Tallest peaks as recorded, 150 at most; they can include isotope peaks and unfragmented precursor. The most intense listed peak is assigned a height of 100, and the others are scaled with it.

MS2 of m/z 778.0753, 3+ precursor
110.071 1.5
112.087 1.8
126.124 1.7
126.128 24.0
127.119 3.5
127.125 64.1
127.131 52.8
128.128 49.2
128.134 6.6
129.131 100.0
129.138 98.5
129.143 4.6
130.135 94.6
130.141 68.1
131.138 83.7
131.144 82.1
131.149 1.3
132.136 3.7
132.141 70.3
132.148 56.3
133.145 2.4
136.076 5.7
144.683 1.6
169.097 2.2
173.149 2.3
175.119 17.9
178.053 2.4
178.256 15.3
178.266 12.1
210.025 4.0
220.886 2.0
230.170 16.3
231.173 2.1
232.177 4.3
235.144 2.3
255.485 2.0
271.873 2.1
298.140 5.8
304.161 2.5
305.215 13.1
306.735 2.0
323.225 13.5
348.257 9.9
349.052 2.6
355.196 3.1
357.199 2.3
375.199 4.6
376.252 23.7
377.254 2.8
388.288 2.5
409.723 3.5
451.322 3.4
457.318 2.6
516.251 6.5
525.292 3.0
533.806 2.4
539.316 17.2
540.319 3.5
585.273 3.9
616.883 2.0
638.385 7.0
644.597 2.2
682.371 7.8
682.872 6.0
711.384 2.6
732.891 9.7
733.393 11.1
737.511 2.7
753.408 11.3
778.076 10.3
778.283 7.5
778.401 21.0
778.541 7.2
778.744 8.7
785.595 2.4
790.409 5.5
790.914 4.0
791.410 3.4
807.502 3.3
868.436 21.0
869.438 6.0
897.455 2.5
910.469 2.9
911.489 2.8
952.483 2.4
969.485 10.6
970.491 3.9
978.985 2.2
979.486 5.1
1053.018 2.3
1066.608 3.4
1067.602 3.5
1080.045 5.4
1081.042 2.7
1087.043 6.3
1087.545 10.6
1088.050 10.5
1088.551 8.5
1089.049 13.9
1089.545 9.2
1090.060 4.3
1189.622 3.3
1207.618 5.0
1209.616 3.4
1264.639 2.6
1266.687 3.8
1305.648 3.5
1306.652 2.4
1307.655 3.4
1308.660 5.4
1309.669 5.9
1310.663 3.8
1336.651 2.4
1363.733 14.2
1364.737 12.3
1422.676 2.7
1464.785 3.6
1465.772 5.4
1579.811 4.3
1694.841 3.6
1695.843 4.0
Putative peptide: (tmtpro)-AYVDDTPAEQMK(tmtpro)AER, near certain, 99%
Calculated mass: 2331.2026 Da
Error: +0.6 ppm
Source protein: Bifunctional glutamate/proline--tRNA ligase (Eprs1, Q8CGC7)
Protein positions: 289-303
Residues the ladder does not order: A8-E9, Q10-M11
Annotated peaks: y1 at 175.12, y2 at 304.16, y3 at 375.20, y4 at 807.50, y6 at 1066.61, y6^2+ at 533.81, y8 at 1266.69, y9 at 1363.73, y9^2+ at 682.37, y10 at 1464.79, y10^2+ at 732.89, y11 at 1579.81, y11^2+ at 790.41, y12 at 1694.84, y13^2+ at 897.46, y14^2+ at 978.99, b1 at 376.25, b2 at 539.32, b3 at 638.39, b4 at 753.41, b5 at 868.44, b6 at 969.49, y6-NH3^2+ at 525.29, a1 at 348.26, p^3+ at 778.08, int(PA) at 169.10, int(PAE) at 298.14, immonium R-NH3 at 112.09, immonium Y at 136.08, cleaved tag at 305.22, tag reporter at 126.12, tag reporter at 126.13, tag reporter at 127.12, tag reporter at 127.13, tag reporter at 127.13, tag reporter at 128.13, tag reporter at 128.13, tag reporter at 129.13, tag reporter at 129.14, tag reporter at 129.14, tag reporter at 130.14, tag reporter at 130.14, tag reporter at 131.14, tag reporter at 131.14, tag reporter at 131.15, tag reporter at 132.14, tag reporter at 132.14, tag reporter at 132.15, tag reporter at 133.15, b1 isotope at 377.25, b2 isotope at 540.32, y9^2+ isotope at 682.87, y10^2+ isotope at 733.39, y11^2+ isotope at 790.91, y11^2+ 2nd isotope at 791.41, b5 isotope at 869.44, b6 isotope at 970.49, y14^2+ isotope at 979.49, y6 isotope at 1067.60, y9 isotope at 1364.74, y12 isotope at 1695.84

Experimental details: Biological source: Mus musculus. Sample conditions: material: heart. Digestion enzyme: trypsin. Fragmentation by HCD; spectra measured on Orbitrap Fusion Lumos.